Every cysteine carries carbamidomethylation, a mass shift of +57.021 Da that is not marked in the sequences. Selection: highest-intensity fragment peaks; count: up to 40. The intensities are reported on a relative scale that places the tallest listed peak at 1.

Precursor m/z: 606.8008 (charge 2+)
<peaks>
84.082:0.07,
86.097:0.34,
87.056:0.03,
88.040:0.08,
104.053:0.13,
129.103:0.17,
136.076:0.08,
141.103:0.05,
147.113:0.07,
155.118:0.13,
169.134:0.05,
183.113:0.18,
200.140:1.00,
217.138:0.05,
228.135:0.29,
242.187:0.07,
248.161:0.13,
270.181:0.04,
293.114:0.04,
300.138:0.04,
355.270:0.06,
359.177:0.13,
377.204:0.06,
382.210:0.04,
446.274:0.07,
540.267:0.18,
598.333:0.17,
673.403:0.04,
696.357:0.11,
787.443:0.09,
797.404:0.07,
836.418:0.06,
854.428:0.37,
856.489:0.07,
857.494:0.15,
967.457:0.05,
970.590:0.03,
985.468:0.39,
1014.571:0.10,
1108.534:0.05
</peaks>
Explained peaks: 147.113 = y1 +K, 248.161 = y2 +T, 377.204 = y3 +E, 540.267 = y4 +Y, 696.357 = y6 +GV, 797.404 = y7 +T, 854.428 = y8 +G, 985.468 = y9 +M, 228.135 = b2 +NL, 359.177 = b3 +M, 129.103 = y1-H2O, 836.418 = y8-H2O, 967.457 = y9-H2O, 87.056 = a1, 200.140 = a2, 293.114 = internal YE, 84.082 = K-NH3 immonium, 86.097 = L/I immonium, 104.053 = M immonium, 136.076 = Y immonium
Sequence: NLMGTGVYETK
Match probability: 99%
PTMs: none
Formula: C52H85N13O18S
Intensity explained: 71%
Source protein: Glycosyl hydrolase, family 2 (PBR_2074, D8DY38)
Protein's organism: Segatella baroniae
Observed mass: 1211.587 Da
Order not shown by the fragments: N1-L2, G6-V7

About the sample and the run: The sample originates from Segatella baroniae B14. Protein digestion was performed with trypsin. Tandem mass spectra were obtained on Q Exactive HF by means of HCD fragmentation.